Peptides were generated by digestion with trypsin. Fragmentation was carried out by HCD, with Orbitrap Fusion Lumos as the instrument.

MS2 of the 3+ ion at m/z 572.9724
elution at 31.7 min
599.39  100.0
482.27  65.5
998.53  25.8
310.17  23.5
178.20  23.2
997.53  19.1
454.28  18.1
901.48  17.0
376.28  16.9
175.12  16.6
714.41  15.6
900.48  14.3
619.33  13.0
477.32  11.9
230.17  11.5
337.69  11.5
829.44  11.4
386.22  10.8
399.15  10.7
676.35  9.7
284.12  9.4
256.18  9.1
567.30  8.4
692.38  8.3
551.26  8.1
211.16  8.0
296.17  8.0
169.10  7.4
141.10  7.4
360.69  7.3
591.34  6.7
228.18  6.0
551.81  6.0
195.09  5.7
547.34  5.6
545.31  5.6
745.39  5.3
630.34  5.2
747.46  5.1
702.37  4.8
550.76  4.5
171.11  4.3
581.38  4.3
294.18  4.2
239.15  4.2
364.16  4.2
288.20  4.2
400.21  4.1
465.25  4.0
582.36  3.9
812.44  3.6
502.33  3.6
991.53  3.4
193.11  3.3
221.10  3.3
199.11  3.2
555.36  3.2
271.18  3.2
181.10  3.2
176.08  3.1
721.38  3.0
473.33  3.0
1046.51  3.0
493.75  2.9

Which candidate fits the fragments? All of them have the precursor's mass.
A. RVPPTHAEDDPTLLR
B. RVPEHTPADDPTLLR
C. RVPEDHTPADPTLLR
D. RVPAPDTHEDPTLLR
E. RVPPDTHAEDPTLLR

B: RVPEHTPADDPTLLR. How many b and y ions match? 7 for A, 13 for B, 7 for C, 6 for D and 6 for E.

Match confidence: 0.99
Annotated peaks:
y5: 599.39
b4: 482.27
b5++: 310.17
y9: 997.53
a4: 454.28
y1: 175.12
y6: 714.41
y8: 900.48
b5: 619.33
y7: 829.44
internal PADD: 399.15
internal PAD: 284.12
b2: 256.18
internal PA: 169.10
internal PA-CO: 141.10
b6++: 360.69
a5: 591.34
a2: 228.18
b6-H2O: 702.37
b10-H2O++: 550.76
internal TP-CO: 171.11
y5-H2O: 581.38
b2-NH3: 239.15
internal PEH: 364.16
y2: 288.20
b7-H2O++: 400.21
b4-NH3: 465.25
y5-NH3: 582.36
y4: 502.33
internal TP: 199.11
y2-NH3: 271.18
internal TP-H2O: 181.10